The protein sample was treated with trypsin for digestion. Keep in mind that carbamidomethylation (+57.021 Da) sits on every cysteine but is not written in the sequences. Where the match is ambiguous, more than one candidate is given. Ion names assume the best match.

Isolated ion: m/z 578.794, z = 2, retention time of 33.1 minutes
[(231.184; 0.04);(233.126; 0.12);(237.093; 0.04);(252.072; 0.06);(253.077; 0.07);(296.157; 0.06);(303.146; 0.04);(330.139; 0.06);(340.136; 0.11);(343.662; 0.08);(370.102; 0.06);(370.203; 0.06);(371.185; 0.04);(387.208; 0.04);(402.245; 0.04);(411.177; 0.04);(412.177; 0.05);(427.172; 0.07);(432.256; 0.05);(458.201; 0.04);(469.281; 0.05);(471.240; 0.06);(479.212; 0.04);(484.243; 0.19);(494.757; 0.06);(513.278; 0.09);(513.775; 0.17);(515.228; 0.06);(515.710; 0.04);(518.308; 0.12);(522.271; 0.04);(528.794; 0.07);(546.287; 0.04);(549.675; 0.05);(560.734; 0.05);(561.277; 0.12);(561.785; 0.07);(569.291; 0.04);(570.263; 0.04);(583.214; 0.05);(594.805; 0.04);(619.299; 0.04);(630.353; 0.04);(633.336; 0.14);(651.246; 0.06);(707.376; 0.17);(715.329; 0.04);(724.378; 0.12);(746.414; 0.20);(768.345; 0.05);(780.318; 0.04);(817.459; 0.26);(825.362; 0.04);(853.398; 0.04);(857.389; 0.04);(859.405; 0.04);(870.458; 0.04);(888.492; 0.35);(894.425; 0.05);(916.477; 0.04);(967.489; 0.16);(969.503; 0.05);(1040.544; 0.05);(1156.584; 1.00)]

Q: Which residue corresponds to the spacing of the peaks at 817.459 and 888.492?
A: The gap comes to 71.033. The residue that fits is alanine (A), residue mass 71.037.

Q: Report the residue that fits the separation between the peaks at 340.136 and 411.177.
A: Between the peaks lies a gap of 71.041, matching alanine (A), for which the residue mass is 71.037.

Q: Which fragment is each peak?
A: {"b3": 340.136, "b4": 411.177, "y9²⁺": 513.278, "y4": 518.308, "y5": 633.336, "y6": 746.414, "y7": 817.459, "y8": 888.492, "precursor": 1156.584}

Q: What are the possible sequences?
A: {"MHAAIDVIMR": "99%"}